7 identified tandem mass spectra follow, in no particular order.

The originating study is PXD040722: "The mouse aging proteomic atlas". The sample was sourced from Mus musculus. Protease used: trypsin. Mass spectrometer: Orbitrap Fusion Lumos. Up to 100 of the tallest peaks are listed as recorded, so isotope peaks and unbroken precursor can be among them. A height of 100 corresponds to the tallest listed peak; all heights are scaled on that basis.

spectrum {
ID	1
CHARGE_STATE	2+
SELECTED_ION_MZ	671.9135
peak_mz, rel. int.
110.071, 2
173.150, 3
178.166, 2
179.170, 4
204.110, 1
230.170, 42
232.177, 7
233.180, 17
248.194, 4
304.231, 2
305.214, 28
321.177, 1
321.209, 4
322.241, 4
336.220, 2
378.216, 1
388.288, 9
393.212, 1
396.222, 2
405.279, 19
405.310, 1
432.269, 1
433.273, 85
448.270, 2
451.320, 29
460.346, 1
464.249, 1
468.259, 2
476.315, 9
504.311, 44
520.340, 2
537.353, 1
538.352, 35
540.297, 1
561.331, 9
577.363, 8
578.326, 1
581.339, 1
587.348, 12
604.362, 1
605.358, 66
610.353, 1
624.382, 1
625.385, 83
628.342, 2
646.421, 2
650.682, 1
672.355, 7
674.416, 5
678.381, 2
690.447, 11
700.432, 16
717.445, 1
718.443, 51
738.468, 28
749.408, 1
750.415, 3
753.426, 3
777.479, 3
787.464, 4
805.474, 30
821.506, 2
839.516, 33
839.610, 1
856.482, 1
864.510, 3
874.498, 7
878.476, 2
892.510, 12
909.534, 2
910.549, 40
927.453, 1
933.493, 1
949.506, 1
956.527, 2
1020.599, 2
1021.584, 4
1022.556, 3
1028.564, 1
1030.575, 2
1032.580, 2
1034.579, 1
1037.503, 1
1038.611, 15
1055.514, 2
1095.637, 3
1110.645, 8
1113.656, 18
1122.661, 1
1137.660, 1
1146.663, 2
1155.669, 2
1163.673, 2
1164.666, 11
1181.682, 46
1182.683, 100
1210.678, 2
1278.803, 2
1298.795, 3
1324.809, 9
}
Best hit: (+304.21)-QATISSK(+304.21), probability 99%
Modified residues: a TMTpro tag on the N-terminus and a TMTpro tag on K7
Marked peaks: b1 (433.273), y3 (625.385), b3 (605.358), b4 (718.443), b2 (504.311), y6 (910.549), y2 (538.352), y5 (839.516), b5 (805.474), y1 (451.320), y4 (738.468), intact tag (305.214), a1 (405.279), b4-H2O (700.432), b6 (892.510), b3-H2O (587.348), a4 (690.447), a2 (476.315), a3 (577.363), b6-H2O (874.498), b5-H2O (787.464), a6 (864.510), a5 (777.479), y5-H2O (821.506), y2-H2O (520.340)

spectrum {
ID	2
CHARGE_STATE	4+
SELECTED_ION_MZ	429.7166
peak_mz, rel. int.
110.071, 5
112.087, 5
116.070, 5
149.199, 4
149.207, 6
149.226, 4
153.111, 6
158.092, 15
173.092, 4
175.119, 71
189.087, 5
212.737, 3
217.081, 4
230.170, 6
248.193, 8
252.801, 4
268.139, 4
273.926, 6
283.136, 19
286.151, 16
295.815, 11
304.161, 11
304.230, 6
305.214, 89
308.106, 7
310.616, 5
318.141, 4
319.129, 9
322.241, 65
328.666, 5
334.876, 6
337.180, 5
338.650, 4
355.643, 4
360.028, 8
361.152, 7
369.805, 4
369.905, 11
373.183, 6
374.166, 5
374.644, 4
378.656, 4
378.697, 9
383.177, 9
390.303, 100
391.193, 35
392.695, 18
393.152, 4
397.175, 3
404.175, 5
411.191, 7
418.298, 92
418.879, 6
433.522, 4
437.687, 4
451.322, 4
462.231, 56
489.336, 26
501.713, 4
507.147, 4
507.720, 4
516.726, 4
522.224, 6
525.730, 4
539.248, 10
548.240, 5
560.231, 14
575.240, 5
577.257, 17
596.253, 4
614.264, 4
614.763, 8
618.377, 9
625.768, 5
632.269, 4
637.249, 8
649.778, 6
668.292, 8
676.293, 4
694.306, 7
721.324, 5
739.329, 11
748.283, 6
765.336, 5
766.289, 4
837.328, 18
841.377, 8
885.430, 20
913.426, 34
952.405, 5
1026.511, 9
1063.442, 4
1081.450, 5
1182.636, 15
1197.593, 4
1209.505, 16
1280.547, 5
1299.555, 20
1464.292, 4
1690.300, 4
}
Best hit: (+304.21)-IAEQELLDASER, carrying a calcium ion in place of two protons (+37.947 Da) at an undetermined site, probability 90%
Marked peaks: a1 (390.303), b1 (418.298), intact tag (305.214), y1 (175.119), y4 (462.231), y3 (391.193), b5 (913.426), b2 (489.336), a5 (885.430), y5 (577.257), y10-H2O (1209.505), y2-H2O (286.151), y1-NH3 (158.092), y5-NH3 (560.231), y2 (304.161), b6 (1026.511), y11++ (649.778), y3-H2O (373.183), internal SE-CO (189.087), R-NH3 immonium (112.087), y11-H2O (1280.547), y3-NH3 (374.166), y10++ (614.264), internal SE (217.081)

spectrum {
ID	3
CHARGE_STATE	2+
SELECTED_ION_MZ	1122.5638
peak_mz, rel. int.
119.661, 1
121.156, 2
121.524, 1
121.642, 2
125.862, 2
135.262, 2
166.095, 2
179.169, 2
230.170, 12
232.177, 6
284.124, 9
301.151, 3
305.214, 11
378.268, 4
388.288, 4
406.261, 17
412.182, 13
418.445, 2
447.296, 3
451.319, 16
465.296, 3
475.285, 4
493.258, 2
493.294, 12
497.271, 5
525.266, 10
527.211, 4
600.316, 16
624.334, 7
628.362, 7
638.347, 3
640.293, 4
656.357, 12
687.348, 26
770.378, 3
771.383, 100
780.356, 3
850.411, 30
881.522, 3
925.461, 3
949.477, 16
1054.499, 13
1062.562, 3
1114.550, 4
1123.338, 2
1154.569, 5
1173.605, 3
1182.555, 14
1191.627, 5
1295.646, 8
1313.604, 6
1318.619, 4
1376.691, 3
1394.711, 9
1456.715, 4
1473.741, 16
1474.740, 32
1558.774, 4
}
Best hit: [+304.2071]-TSYDPGEQIVYSC[+45.9877]K[+304.2071], probability 90%
Marked peaks: b4 (771.383), y4 (850.411), y3 (687.348), b1 (406.261), y1 (451.319), y2 (600.316), y5 (949.477), y10 (1473.741), b8 (1182.555), internal PGEQ (412.182), b7 (1054.499), b3 (656.357), b2 (493.294), intact tag (305.214), internal PGEQI (525.266), internal PGE (284.124), b10 (1394.711), b9 (1295.646), internal PGEQIV (624.334), a3 (628.362), a8 (1154.569), y10-NH3 (1456.715), a1 (378.268), b2-H2O (475.285), b3-H2O (638.347), y9 (1376.691), y6 (1062.562), a2 (465.296), b6 (925.461), y7-NH3 (1173.605)

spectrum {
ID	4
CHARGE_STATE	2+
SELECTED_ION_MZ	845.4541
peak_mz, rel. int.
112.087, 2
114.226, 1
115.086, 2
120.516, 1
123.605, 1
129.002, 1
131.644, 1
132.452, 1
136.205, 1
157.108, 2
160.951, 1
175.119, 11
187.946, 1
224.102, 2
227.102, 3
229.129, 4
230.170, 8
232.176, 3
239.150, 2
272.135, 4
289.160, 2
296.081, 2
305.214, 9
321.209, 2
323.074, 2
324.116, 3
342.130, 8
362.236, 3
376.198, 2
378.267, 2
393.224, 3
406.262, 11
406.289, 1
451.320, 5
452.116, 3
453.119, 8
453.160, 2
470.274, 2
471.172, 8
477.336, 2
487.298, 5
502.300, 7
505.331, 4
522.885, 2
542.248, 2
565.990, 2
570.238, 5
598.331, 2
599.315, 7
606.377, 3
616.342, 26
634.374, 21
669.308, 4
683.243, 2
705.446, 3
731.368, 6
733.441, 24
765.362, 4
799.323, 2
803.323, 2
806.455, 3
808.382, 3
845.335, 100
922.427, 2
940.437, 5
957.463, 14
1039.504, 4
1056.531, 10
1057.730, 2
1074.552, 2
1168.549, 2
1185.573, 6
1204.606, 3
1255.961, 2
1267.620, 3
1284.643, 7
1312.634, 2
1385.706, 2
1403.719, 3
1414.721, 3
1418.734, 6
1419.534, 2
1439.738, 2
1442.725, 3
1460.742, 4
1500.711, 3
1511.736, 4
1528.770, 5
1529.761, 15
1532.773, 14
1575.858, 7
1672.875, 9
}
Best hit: (+304.21)-TVEVPEDEVVRN, probability 99%
Modified residues: a TMTpro tag on the N-terminus
Marked peaks: y5 (616.342), b4 (733.441), b3 (634.374), y8 (957.463), b1 (406.262), y9 (1056.531), intact tag (305.214), internal PED (342.130), internal PEDE (471.172), y5-NH3 (599.315), y11 (1284.643), y6 (731.368), y10 (1185.573), y4 (487.298), internal PEDEV (570.238), y8-NH3 (940.437), b2 (505.331), y2-NH3 (272.135), y9-NH3 (1039.504), internal PEDEVV (669.308), a4 (705.446), y11-NH3 (1267.620), a3 (606.377), internal PE (227.102), a1 (378.267), y2 (289.160), R-NH3 immonium (112.087), a2 (477.336), y4-NH3 (470.274), y5-H2O (598.331), y10-NH3 (1168.549)

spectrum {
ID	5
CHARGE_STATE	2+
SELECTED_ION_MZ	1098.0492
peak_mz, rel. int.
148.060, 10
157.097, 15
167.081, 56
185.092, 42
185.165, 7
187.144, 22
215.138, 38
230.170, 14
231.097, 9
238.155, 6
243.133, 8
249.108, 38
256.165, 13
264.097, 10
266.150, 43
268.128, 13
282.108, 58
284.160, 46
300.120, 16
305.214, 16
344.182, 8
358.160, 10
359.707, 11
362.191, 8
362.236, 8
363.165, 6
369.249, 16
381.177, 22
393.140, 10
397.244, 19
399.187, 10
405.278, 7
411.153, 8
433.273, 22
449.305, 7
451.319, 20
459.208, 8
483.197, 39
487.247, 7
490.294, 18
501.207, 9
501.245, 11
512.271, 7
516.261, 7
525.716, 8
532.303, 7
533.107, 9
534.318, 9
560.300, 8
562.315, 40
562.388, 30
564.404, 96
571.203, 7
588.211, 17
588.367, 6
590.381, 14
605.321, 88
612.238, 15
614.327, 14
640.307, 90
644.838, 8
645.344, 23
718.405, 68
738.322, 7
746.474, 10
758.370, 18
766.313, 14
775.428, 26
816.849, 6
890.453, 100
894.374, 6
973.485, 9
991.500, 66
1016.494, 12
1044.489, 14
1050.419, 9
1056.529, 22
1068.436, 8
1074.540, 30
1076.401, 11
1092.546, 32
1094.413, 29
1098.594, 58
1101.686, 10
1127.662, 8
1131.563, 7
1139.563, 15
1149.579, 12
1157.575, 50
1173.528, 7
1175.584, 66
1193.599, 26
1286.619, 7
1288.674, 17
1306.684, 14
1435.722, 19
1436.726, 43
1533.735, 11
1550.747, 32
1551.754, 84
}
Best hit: (+304.21)-GQDLGDTTTLEDPSVITE, probability 99%
Modified residues: a TMTpro tag on the N-terminus
Marked peaks: b6 (890.453), b3 (605.321), b4 (718.405), b9-H2O (1175.584), b7 (991.500), internal DPS-H2O (282.108), internal PSV (284.160), internal PSV-H2O (266.150), y2 (249.108), b8 (1092.546), b12 (1550.747), b8-H2O (1074.540), b5 (775.428), b9 (1193.599), y6 (645.344), b11 (1435.722), internal PSVI (397.244), b2 (490.294), b10-H2O (1288.674), intact tag (305.214), internal DPS (300.120), b10 (1306.684), b12-NH3 (1533.735), internal LED (358.160), internal DPSV (399.187), y1 (148.060), y2-H2O (231.097), b7-H2O (973.485), y3-H2O (344.182), y3 (362.191), internal TLED (459.208), b1 (362.236)

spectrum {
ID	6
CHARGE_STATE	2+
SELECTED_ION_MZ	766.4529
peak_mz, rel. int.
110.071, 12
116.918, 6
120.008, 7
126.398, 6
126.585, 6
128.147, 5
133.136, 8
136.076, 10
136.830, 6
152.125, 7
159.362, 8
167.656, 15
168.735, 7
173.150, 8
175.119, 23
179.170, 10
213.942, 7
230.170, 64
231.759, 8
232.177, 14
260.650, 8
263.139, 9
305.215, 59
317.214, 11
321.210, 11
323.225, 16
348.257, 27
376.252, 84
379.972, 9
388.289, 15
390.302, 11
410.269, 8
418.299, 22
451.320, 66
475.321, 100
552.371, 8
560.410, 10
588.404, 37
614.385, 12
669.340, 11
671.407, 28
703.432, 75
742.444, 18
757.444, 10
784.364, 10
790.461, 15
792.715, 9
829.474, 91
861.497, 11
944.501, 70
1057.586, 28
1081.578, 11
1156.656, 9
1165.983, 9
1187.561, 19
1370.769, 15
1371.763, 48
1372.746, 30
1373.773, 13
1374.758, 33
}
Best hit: (+304.21)-AVIN(+0.98)SAGYK(+304.21), probability 99%
Modified residues: a TMTpro tag on the N-terminus, deamidation on N4 and a TMTpro tag on K9
Marked peaks: b2 (475.321), y5 (829.474), b1 (376.252), b4 (703.432), y6 (944.501), y1 (451.320), intact tag (305.215), b3 (588.404), y7 (1057.586), y3 (671.407), a1 (348.257), y4 (742.444), b5 (790.461), y2 (614.385), b8 (1081.578), b6 (861.497), a3 (560.410), parent-H2O++ (757.444), Y immonium (136.076), y8 (1156.656), reporter ion (133.136)

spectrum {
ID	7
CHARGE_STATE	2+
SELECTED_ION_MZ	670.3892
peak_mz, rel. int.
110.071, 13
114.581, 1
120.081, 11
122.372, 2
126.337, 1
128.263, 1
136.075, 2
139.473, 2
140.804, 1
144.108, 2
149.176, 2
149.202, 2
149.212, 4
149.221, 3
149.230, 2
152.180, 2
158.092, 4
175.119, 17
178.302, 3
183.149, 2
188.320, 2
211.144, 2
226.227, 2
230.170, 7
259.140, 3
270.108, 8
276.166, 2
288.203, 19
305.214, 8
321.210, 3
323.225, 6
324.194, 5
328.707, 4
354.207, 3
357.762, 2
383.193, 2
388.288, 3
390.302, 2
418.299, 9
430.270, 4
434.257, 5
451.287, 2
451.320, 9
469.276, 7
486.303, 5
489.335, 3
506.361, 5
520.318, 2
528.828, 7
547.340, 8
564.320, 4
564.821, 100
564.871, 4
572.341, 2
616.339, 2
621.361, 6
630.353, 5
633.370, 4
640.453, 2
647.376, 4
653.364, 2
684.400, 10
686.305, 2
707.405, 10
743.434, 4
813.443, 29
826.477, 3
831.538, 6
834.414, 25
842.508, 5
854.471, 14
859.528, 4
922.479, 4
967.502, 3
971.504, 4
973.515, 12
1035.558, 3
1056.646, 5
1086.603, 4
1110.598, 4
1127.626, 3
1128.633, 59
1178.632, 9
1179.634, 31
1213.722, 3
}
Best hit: (+304.21)-LAW(+31.99)FPLTR, probability 90%
Modified residues: a TMTpro tag on the N-terminus and dioxidation on W3
Marked peaks: y6-NH3 (834.414), y1 (175.119), b4 (854.471), F immonium (120.081), b3 (707.405), b1 (418.299), intact tag (305.214), y4-NH3 (469.276), y4 (486.303), y1-NH3 (158.092), y7 (922.479), y5 (633.370), a4 (826.477), b2 (489.335), y2-NH3 (259.140), a1 (390.302), y5-NH3 (616.339), y2 (276.166)